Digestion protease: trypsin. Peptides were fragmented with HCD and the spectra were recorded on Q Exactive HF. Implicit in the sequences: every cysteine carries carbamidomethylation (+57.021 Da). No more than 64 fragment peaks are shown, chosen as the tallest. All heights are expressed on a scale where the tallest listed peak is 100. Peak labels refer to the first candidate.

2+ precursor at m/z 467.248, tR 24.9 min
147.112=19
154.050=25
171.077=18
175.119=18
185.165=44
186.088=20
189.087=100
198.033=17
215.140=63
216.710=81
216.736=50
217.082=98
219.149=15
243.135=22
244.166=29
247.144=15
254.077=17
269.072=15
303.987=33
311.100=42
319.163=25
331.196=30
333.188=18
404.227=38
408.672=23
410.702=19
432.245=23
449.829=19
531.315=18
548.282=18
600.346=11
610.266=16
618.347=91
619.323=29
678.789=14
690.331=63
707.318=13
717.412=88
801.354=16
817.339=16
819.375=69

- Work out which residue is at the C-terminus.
  K (lysine).

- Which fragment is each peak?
  147.112 y1; 244.166 y2; 331.196 y3; 531.315 y5; 618.347 y6; 717.412 y7; 217.082 b2; 690.331 b7; 189.087 a2

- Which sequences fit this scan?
  - SEVSSISPK (0.99)